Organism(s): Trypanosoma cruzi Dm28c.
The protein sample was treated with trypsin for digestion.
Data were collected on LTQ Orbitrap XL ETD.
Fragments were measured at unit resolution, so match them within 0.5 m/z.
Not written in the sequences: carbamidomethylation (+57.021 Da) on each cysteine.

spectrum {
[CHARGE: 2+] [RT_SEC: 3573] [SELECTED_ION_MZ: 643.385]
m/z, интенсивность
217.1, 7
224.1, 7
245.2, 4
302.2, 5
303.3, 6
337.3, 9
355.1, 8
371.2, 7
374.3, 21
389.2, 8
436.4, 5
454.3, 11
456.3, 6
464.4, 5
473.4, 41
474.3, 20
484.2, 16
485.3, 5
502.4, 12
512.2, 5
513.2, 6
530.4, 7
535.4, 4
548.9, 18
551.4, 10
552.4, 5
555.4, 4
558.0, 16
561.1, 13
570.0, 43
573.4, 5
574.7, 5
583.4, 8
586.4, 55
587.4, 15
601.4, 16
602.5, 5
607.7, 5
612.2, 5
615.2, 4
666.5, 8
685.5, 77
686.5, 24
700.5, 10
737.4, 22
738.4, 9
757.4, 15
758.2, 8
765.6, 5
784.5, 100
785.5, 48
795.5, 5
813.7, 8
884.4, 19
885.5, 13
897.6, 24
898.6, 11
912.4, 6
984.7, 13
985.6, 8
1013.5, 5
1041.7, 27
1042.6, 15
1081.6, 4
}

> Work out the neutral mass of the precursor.
Neutral mass: 1284.755 Da; formula: (m/z − 1.00728) × 2.

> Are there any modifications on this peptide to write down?
No, nothing to report.

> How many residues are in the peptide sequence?
Its length is 12 residues.

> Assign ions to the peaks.
303.3 y2
374.3 y3
473.4 y4
586.4 y5
685.5 y6
784.5 y7
897.6 y8
984.7 y9
1041.7 y10
570.0 y11++
245.2 b2
302.2 b3
389.2 b4
502.4 b5
601.4 b6
700.5 b7
813.7 b8
456.3 y4-NH3
561.1 y11-H2O++
371.2 b4-H2O
484.2 b5-H2O
583.4 b6-H2O
795.5 b8-H2O
217.1 a2
573.4 a6
485.3 b5-H2O isotope
587.4 y5 isotope
602.5 b6 isotope
686.5 y6 isotope
785.5 y7 isotope
898.6 y8 isotope
985.6 y9 isotope
1042.6 y10 isotope

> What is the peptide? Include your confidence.
1. FPGSIVVLVAQR (firm)

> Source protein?
40S ribosomal protein S7 (ECC02_006638, A0A7J6Y0R0), residues 177 to 188; the same sequence is also encoded elsewhere (other genes: 2).